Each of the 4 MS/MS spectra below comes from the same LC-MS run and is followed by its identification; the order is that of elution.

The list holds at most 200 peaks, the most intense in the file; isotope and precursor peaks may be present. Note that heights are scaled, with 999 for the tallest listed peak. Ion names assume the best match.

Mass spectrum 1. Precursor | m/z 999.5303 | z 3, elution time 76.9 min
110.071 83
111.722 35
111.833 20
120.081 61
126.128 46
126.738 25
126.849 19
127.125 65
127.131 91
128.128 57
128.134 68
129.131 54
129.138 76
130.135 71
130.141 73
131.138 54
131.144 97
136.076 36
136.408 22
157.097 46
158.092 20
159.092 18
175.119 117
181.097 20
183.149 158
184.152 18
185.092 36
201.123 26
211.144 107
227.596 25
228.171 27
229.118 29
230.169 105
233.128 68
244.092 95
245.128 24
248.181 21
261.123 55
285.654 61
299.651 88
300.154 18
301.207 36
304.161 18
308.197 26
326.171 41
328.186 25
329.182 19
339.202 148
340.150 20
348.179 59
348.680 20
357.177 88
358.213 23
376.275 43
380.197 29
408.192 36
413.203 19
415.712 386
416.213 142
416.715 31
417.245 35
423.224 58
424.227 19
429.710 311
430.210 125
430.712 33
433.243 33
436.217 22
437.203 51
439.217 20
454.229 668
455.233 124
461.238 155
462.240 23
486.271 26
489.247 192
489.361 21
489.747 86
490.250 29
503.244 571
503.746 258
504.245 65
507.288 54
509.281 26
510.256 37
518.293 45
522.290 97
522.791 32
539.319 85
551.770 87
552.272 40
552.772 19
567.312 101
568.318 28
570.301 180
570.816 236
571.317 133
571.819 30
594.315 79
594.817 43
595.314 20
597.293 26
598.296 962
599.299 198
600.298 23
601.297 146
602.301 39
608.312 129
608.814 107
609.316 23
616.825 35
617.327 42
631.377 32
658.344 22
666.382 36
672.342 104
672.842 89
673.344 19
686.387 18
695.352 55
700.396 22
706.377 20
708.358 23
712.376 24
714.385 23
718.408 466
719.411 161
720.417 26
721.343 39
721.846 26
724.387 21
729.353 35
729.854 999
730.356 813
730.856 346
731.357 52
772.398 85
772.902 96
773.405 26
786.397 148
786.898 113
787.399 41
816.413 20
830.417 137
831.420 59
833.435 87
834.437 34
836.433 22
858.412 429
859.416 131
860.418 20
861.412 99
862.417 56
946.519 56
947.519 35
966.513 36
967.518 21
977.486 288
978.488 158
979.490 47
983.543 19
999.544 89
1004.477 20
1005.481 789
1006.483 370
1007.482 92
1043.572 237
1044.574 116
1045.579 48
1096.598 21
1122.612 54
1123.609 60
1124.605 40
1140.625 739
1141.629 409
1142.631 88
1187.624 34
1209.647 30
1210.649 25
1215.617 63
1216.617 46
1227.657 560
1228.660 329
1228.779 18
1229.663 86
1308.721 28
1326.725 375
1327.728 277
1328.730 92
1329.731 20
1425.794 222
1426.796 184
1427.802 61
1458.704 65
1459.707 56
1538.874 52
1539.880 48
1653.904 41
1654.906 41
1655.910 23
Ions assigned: {"175.119": "y1", "304.161": "y2", "417.245": "y3", "518.293": "y4", "631.377": "y5", "718.408": "y6", "833.435": "y7", "946.519": "y8", "1043.572": "y9", "522.290": "y9(2+)", "1140.625": "y10", "570.816": "y10(2+)", "1227.657": "y11", "1326.725": "y12", "1425.794": "y13", "1538.874": "y14", "1653.904": "y15", "301.207": "b1", "461.238": "b2", "598.296": "b3", "299.651": "b3(2+)", "695.352": "b4", "348.179": "b4(2+)", "858.412": "b5", "429.710": "b5(2+)", "1005.481": "b6", "503.244": "b6(2+)", "551.770": "b7(2+)", "1215.617": "b8", "608.312": "b8(2+)", "672.342": "b9(2+)", "1458.704": "b10", "729.854": "b10(2+)", "786.397": "b11(2+)", "158.092": "y1-NH3", "700.396": "y6-H2O", "816.413": "y7-NH3", "1122.612": "y10-H2O", "1123.609": "y10-NH3", "1209.647": "y11-H2O", "1308.721": "y12-H2O", "721.343": "b10-NH3(2+)", "433.243": "a2", "570.301": "a3", "830.417": "a5", "977.486": "a6", "1187.624": "a8", "157.097": "SP-CO internal", "183.149": "PL-CO internal", "185.092": "SP internal", "201.123": "SL internal", "211.144": "PL internal", "229.118": "DI internal", "233.128": "PY-CO internal", "244.092": "QD internal", "245.128": "FP internal", "261.123": "PY internal", "308.197": "PPL internal", "326.171": "PLD internal", "328.186": "DIV internal", "339.202": "PLQ internal", "357.177": "LQD internal", "358.213": "FPL internal", "408.192": "PYF internal", "413.203": "PLDS internal", "423.224": "PPLD internal", "454.229": "PLQD internal", "486.271": "FPLQ internal", "510.256": "PPLDS internal", "567.312": "PLQDI internal", "666.382": "PLQDIV internal", "110.071": "immonium H", "120.081": "immonium F", "136.076": "immonium Y", "230.169": "tag ion", "126.128": "reporter", "127.125": "reporter", "127.131": "reporter", "128.128": "reporter", "128.134": "reporter", "129.131": "reporter", "129.138": "reporter", "130.135": "reporter", "130.141": "reporter", "131.138": "reporter", "131.144": "reporter", "184.152": "PL-CO internal+i", "300.154": "b3(2+)+i", "348.680": "b4(2+)+i", "424.227": "PPLD internal+i", "430.210": "b5(2+)+i", "430.712": "b5(2+)+2i", "455.233": "PLQD internal+i", "462.240": "b2+i", "503.746": "b6(2+)+i", "504.245": "b6(2+)+2i", "522.791": "y9(2+)+i", "552.272": "b7(2+)+i", "552.772": "b7(2+)+2i", "568.318": "PLQDI internal+i", "571.317": "y10(2+)+i", "571.819": "y10(2+)+2i", "599.299": "b3+i", "600.298": "b3+2i", "608.814": "b8(2+)+i", "609.316": "b8(2+)+2i", "672.842": "b9(2+)+i", "673.344": "b9(2+)+2i", "719.411": "y6+i", "720.417": "y6+2i", "721.846": "b10-NH3(2+)+i", "730.356": "b10(2+)+i", "730.856": "b10(2+)+2i", "731.357": "b10(2+)+3i", "786.898": "b11(2+)+i", "787.399": "b11(2+)+2i", "831.420": "a5+i", "834.437": "y7+i", "859.416": "b5+i", "860.418": "b5+2i", "947.519": "y8+i", "978.488": "a6+i", "979.490": "a6+2i", "1006.483": "b6+i", "1007.482": "b6+2i", "1044.574": "y9+i", "1045.579": "y9+2i", "1124.605": "y10-NH3+i", "1141.629": "y10+i", "1142.631": "y10+2i", "1210.649": "y11-H2O+i", "1216.617": "b8+i", "1228.660": "y11+i", "1229.663": "y11+2i", "1327.728": "y12+i", "1328.730": "y12+2i", "1329.731": "y12+3i", "1426.796": "y13+i", "1427.802": "y13+2i", "1459.707": "b10+i", "1539.880": "y14+i", "1654.906": "y15+i", "1655.910": "y15+2i"}
Best hit: (+229.16)-AC(+57.02)HPYFPLQDIVVSPPLDSLTLER
Confidence: near certain
Runners-up: -
Chemical formula: C134[13C]4H215N32[15N]O39S; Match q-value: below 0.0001; Order not shown by the fragments: none

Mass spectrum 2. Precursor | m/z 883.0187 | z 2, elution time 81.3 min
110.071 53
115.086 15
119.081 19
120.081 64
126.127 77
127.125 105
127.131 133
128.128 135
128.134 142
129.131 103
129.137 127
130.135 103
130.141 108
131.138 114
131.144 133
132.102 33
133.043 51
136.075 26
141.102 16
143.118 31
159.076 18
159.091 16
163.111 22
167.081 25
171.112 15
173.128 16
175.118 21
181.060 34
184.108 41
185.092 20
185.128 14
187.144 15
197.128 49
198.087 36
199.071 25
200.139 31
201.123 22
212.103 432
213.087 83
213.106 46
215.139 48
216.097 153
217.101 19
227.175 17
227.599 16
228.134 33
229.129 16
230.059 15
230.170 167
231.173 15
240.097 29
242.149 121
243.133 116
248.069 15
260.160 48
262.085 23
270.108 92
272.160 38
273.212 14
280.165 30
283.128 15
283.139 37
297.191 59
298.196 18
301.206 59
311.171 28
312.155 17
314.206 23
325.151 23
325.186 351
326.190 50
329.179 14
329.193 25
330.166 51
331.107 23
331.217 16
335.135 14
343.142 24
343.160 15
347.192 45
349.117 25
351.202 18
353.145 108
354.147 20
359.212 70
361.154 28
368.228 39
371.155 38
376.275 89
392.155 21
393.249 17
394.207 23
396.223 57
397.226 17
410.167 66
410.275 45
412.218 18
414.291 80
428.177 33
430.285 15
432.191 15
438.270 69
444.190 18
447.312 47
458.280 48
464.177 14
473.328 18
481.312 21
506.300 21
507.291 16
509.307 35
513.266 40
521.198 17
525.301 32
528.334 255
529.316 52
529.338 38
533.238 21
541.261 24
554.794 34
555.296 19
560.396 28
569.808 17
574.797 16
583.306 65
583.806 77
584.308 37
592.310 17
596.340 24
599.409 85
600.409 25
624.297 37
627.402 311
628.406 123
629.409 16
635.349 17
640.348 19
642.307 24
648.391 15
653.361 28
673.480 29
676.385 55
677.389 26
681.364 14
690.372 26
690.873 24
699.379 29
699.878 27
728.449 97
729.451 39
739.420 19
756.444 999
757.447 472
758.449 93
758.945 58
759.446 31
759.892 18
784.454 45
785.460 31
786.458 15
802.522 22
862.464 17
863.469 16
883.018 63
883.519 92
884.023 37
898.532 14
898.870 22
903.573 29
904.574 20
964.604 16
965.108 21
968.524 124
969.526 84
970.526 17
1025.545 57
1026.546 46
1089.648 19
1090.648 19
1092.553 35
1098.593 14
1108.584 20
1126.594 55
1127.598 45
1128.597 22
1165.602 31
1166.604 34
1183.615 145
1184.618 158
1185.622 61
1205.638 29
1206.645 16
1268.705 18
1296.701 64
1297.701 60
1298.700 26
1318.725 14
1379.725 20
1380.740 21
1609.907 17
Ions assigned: {"376.275": "y1", "447.312": "y2", "560.396": "y3", "673.480": "y4", "802.522": "y5", "903.573": "y6", "1089.648": "y7", "359.212": "b1", "458.280": "b2", "529.316": "b3", "676.385": "b4", "862.464": "b5", "1092.553": "b7", "1205.638": "b8", "1318.725": "b9", "393.249": "y5-NH3(2+)", "331.217": "a1", "430.285": "a2", "648.391": "a4", "883.018": "precursor(2+)", "120.081": "immonium F", "159.091": "immonium W", "230.170": "tag ion", "126.127": "reporter", "127.125": "reporter", "127.131": "reporter", "128.128": "reporter", "128.134": "reporter", "129.131": "reporter", "129.137": "reporter", "130.135": "reporter", "130.141": "reporter", "131.138": "reporter", "131.144": "reporter", "231.173": "tag ion+i", "677.389": "b4+i", "863.469": "b5+i", "883.519": "precursor(2+)+i", "884.023": "precursor(2+)+2i", "904.574": "y6+i", "1090.648": "y7+i", "1206.645": "b8+i"}
Best hit: (+229.16)-EVAFWTELLAK(+229.16)
Confidence: very likely
Runners-up: -
Chemical formula: C79[13C]8H135N15[15N]2O21; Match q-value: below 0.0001; Order not shown by the fragments: none

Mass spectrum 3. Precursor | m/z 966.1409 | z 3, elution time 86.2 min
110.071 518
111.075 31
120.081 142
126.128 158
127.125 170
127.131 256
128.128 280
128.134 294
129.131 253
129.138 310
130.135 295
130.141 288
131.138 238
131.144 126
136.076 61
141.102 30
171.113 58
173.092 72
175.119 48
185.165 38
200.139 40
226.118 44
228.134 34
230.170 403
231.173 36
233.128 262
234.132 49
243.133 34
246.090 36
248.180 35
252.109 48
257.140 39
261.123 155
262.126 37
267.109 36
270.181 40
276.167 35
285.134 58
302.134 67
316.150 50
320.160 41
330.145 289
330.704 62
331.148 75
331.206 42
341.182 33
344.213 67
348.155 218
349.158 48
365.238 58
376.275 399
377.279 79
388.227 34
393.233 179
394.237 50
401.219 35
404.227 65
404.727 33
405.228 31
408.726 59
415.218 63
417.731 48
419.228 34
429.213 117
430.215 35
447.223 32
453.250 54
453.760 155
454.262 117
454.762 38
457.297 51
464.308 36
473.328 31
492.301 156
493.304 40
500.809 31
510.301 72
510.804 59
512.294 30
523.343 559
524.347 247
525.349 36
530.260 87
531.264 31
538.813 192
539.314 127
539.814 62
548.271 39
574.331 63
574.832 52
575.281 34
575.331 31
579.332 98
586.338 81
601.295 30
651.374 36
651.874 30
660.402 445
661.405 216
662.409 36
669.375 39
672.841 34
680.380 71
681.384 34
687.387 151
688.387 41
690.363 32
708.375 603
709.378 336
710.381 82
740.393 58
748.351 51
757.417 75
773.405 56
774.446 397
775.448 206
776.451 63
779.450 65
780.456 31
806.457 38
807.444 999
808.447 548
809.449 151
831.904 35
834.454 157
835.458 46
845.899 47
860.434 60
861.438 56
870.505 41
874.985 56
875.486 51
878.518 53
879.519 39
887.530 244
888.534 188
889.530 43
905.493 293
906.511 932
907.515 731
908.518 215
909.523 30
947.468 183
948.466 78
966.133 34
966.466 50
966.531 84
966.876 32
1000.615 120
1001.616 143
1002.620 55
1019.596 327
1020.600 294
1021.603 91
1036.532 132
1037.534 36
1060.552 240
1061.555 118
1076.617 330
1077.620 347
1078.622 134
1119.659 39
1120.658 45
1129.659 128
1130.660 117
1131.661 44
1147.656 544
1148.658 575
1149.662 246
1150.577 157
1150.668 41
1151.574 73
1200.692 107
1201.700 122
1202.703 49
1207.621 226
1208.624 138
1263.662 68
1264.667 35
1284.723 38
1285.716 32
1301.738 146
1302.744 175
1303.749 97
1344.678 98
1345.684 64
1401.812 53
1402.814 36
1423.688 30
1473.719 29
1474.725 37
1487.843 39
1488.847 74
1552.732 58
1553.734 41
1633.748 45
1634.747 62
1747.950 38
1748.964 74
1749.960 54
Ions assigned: {"175.119": "y1", "276.167": "y2", "512.294": "y4", "773.405": "y6", "860.434": "y7", "947.468": "y8", "1060.552": "y9", "1207.621": "y10", "1344.678": "y11", "672.841": "y11(2+)", "1473.719": "y12", "1633.748": "y13", "344.213": "b1", "457.297": "b2", "586.338": "b3", "687.387": "b4", "834.454": "b5", "905.493": "b6", "1036.532": "b7", "1150.577": "b8", "1263.662": "b9", "1423.688": "b10", "1552.732": "b11", "669.375": "b4-H2O", "806.457": "a5", "966.133": "precursor(3+)", "110.071": "immonium H", "120.081": "immonium F", "230.170": "tag ion", "126.128": "reporter", "127.125": "reporter", "127.131": "reporter", "128.128": "reporter", "128.134": "reporter", "129.131": "reporter", "129.138": "reporter", "130.135": "reporter", "130.141": "reporter", "131.138": "reporter", "131.144": "reporter", "111.075": "immonium H+i", "231.173": "tag ion+i", "688.387": "b4+i", "835.458": "b5+i", "861.438": "y7+i", "948.466": "y8+i", "966.466": "precursor(3+)+i", "1037.534": "b7+i", "1061.555": "y9+i", "1151.574": "b8+i", "1208.624": "y10+i", "1264.667": "b9+i", "1345.684": "y11+i", "1474.725": "y12+i", "1553.734": "b11+i", "1634.747": "y13+i"}
Best hit: (+229.16)-NIETFAMNIC(+57.02)EHFLSSFNHVTR
Confidence: near certain
Runners-up: -
Chemical formula: C125[13C]4H195N34[15N]O37S2; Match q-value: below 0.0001; Order not shown by the fragments: F17-N18, H19-V20
Apparently also in the isolation window: (+229.16)-YVSEVVIGAPYSVTAELLNHFK(+229.16) (3+), giving y1 376.275, b2 492.301, y2 523.343, b3 579.332, y3 660.402, b4 708.375, y4 774.446, b5 807.444, y5 887.530, b6 906.511, y6 1000.615, b7 1019.596, b8 1076.617, y7 1129.659, b9 1147.656, y8 1200.692, y9 1301.738, y11 1487.843, y13 1747.950

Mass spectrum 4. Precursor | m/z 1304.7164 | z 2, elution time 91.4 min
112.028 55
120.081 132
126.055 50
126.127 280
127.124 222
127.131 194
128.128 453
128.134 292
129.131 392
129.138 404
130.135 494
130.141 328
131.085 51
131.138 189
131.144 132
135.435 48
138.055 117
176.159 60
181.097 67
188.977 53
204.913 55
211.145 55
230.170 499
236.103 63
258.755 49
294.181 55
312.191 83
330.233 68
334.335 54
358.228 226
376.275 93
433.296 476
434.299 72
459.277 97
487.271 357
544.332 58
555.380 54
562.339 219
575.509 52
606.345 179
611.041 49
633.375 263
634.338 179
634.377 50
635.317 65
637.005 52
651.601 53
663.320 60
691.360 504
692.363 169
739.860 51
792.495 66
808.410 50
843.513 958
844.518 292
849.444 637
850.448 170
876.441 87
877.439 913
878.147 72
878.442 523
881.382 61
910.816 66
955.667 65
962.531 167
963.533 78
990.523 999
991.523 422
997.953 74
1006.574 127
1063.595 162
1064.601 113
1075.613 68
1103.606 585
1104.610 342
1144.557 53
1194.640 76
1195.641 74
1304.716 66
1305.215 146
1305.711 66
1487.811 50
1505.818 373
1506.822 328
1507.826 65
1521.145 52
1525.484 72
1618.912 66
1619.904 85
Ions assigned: {"376.275": "y1", "433.296": "y2", "562.339": "y3", "633.375": "y4", "843.513": "y6", "1006.574": "y7", "1063.595": "y8", "1194.640": "y9", "1505.818": "y12", "1618.912": "y13", "358.228": "b1", "487.271": "b2", "634.338": "b3", "691.360": "b4", "877.439": "b5", "990.523": "b6", "1103.606": "b7", "544.332": "y3-H2O", "1487.811": "y12-H2O", "330.233": "a1", "459.277": "a2", "606.345": "a3", "849.444": "a5", "962.531": "a6", "1075.613": "a7", "1304.716": "precursor(2+)", "211.145": "IP internal", "294.181": "IPT-H2O internal", "312.191": "IPT internal", "663.320": "PTLMGY internal", "120.081": "immonium F", "230.170": "tag ion", "126.127": "reporter", "127.124": "reporter", "127.131": "reporter", "128.128": "reporter", "128.134": "reporter", "129.131": "reporter", "129.138": "reporter", "130.135": "reporter", "130.141": "reporter", "131.138": "reporter", "131.144": "reporter", "434.299": "y2+i", "634.377": "y4+i", "692.363": "b4+i", "844.518": "y6+i", "850.448": "a5+i", "878.442": "b5+i", "963.533": "a6+i", "991.523": "b6+i", "1064.601": "y8+i", "1104.610": "b7+i", "1195.641": "y9+i", "1305.215": "precursor(2+)+i", "1305.711": "precursor(2+)+2i", "1506.822": "y12+i", "1507.826": "y12+2i", "1619.904": "y13+i"}
Best hit: (+229.16)-QEFGWIIPTLMGYPLAEGK(+229.16)
Confidence: near certain
Runners-up: -
Chemical formula: C118[13C]8H192N24[15N]2O31S; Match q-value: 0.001; Order not shown by the fragments: P8-L10, P14-L15

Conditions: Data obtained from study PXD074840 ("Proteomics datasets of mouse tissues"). Origin (species): Mus musculus. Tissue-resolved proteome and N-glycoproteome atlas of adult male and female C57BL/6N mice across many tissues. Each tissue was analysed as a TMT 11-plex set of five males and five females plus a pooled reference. Sample details: strain: C57BL/6N; sex: male and female mixed in TMT set. The peptides result from digestion with trypsin. The spectra come from Orbitrap Exploris 240, and fragmentation was by HCD.